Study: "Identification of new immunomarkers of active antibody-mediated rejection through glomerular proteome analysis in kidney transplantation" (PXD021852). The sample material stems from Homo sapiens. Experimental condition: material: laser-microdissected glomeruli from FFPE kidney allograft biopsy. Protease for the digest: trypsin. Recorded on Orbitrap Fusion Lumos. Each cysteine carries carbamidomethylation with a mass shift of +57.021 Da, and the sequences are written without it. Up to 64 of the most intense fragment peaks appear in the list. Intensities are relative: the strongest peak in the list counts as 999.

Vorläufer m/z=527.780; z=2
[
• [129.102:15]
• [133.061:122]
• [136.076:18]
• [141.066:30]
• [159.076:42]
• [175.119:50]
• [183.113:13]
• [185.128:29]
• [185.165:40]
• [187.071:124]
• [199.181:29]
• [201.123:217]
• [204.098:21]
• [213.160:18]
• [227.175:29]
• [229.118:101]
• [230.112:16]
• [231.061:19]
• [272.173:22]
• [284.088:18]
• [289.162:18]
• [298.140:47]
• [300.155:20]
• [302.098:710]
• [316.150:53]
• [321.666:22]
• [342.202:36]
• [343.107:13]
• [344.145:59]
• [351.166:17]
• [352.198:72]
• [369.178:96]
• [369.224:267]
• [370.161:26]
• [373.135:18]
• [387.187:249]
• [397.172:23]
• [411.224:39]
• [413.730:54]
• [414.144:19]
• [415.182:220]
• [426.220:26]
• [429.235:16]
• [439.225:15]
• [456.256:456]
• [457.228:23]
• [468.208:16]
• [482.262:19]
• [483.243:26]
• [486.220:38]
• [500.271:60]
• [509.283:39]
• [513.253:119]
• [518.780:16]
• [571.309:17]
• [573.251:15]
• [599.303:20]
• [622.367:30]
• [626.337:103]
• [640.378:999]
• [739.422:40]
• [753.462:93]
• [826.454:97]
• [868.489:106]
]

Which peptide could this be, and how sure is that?
- ADDILASPPR | 99%

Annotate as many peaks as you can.
159.076 = a2, 175.119 = y1, 185.128 = internal-LA, 187.071 = b2, 199.181 = internal-IL-CO, 201.123 = internal-DI-CO, 227.175 = internal-IL, 229.118 = internal-DI, 231.061 = internal-DD, 272.173 = y2, 284.088 = b3-H2O, 302.098 = b3, 342.202 = internal-DIL, 344.145 = internal-DDI, 352.198 = y3-NH3, 369.224 = y3, 387.187 = a4, 397.172 = b4-H2O, 415.182 = b4, 439.225 = y4-NH3, 456.256 = y4, 457.228 = internal-DDIL, 509.283 = y5-H2O, 518.780 = prec-H2O++, 571.309 = a6, 599.303 = b6, 622.367 = y6-H2O, 640.378 = y6, 753.462 = y7, 868.489 = y8

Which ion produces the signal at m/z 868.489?
Ion y8 is the peak at m/z 868.489: the last 8 residues (DILASPPR), charge 1+.

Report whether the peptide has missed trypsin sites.
None were missed.

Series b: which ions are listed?
b2, b3, b4 and b6.